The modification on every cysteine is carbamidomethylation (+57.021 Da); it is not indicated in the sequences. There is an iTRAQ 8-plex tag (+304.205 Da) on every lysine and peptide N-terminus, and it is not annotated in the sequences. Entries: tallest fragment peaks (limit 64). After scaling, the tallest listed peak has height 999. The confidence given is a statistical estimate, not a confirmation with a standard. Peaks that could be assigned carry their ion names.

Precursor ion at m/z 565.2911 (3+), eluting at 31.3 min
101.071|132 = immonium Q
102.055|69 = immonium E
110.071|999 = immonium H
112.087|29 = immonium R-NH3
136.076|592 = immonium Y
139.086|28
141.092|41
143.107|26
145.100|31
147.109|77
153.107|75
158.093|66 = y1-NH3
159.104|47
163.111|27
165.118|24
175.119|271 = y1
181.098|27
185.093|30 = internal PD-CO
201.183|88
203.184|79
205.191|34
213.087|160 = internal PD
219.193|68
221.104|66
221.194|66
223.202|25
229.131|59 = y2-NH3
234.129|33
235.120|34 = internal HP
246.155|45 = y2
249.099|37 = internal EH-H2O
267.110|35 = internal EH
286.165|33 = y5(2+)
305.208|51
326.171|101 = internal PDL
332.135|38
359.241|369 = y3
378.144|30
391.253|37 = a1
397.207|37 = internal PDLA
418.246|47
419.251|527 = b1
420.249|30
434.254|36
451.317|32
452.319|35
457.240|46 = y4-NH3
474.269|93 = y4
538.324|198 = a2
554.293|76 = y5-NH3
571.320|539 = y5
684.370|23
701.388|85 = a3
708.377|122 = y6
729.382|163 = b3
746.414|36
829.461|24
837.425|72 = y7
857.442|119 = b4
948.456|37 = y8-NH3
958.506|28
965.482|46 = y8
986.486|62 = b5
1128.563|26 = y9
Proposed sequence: NFYQEHPDLAR
Confidence: almost certain
Elemental formula: C69[13C]7H112N21[15N]O22; Monoisotopic mass: 1692.8527 Da; Mass error: -0.7 ppm; Share of listed intensity explained: 81%; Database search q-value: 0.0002; Order taken from the database: none

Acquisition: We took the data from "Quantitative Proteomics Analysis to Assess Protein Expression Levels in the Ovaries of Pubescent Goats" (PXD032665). Species of origin: Capra hircus. Experimental condition: strain: Anhui white goat; material: ovary; itraq mix: prepubertal and pubertal ovaries. Proteins were cut into peptides with trypsin. The experiment used Q Exactive HF as its mass spectrometer.